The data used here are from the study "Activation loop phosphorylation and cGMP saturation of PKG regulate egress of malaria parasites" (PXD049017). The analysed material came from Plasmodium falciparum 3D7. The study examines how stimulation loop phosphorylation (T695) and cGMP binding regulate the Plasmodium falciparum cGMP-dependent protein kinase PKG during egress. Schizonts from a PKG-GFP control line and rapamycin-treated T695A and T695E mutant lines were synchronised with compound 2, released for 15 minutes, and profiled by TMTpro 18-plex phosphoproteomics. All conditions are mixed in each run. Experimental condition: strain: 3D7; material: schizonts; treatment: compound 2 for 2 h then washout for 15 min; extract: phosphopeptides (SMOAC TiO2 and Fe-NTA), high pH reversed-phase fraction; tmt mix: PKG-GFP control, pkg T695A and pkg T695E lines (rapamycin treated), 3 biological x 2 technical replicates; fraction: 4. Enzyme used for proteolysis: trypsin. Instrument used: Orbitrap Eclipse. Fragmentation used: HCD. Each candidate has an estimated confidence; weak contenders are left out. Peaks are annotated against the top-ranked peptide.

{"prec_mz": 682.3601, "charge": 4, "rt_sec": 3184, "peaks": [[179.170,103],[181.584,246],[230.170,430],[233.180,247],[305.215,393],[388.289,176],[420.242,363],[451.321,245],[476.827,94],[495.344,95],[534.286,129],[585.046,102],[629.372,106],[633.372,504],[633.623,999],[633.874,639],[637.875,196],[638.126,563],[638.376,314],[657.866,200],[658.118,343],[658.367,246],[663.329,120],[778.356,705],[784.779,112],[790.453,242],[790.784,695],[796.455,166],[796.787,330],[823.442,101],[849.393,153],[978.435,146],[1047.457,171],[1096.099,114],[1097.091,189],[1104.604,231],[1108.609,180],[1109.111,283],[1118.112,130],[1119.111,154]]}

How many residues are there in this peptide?
Length: 12 residues.

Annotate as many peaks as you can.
[(451.321, "y1 +K[TMTpro]"), (420.242, "b1 +[TMTpro]-D"), (534.286, "b2 +N"), (663.329, "b3 +E"), (778.356, "b4 +D"), (849.393, "b5 +A"), (978.435, "b6 +E"), (476.827, "y3-98^2+"), (1047.457, "b7-98"), (657.866, "precursor-98^4+"), (305.215, "whole tag"), (658.118, "precursor-98^4+ 13C"), (658.367, "precursor-98^4+ 13C2")]

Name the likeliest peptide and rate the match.
[TMTpro]-DNEDAES[Phospho]VK[TMTpro]S[Phospho]K[TMTpro]K[TMTpro]
Assignment confidence: very strong, 99%
Runners-up: nothing close

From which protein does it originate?
Knob-associated histidine-rich protein (P13817), residues 397 to 408; it is shared, with other genes numbering 2.

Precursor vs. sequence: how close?
The calculated m/z is 682.3593, so the error is +1.1 ppm.

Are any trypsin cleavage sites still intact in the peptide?
The chain stayed uncut after K9 and K11, which makes 2.